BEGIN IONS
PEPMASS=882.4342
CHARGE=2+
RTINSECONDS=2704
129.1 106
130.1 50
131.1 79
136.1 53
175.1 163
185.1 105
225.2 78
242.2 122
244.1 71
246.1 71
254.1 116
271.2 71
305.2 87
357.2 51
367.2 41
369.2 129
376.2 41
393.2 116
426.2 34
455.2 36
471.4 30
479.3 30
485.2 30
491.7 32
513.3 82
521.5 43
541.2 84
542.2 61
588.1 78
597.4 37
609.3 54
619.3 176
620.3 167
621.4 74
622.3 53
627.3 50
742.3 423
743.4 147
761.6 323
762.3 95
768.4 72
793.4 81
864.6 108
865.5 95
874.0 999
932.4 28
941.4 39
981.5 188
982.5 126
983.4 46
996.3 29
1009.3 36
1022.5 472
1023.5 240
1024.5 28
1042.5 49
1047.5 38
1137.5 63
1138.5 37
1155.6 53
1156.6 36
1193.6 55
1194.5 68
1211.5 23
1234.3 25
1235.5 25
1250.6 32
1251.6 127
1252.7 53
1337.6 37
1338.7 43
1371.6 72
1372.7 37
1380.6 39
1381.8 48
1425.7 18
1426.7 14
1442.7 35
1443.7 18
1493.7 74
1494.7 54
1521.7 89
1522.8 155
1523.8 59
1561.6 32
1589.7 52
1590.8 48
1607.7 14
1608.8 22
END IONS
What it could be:
1. NRLENDGATALSEAFR	near certain
PTMs: none
Chemical formula: C73H118N24O27
Calculated monoisotopic mass: 1762.8598 Da
Precursor mass error: -3.4 ppm
Matched intensity: 37%
Order taken from the database: N1-R2, G7-T9, S12-E13
Fragment assignments:
- y1, 175.1
- b2-NH3, 254.1
- b2, 271.2
- y2-NH3, 305.2
- b3-NH3, 367.2
- y3-NH3, 376.2
- y3, 393.2
- b4, 513.3
- b5, 627.3
- b6, 742.3
- b6 13C, 743.4
- y7, 793.4
- y10, 1022.5
- y10 13C, 1023.5
- b10, 1042.5
- b11, 1155.6
- b11 13C, 1156.6
- y12, 1251.6
- y12 13C, 1252.7
- b13, 1371.6
- b13 13C, 1372.7
- y13, 1380.6
- b14-NH3, 1425.7
- b14-NH3 13C, 1426.7
- b14, 1442.7
- b14 13C, 1443.7
- y14, 1493.7
- y14 13C, 1494.7
- b15, 1589.7
- b15 13C, 1590.8

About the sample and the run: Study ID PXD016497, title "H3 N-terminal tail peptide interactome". The sample comes from Xenopus laevis. The sample: material: egg extract; extract: biotinylated H3.3 N-terminal tail peptide pull-down, streptavidin beads. For digestion, trypsin was used. Note that the data were acquired on Orbitrap Fusion with HCD fragmentation. Fragment masses are of low resolution, good to about 0.5 m/z.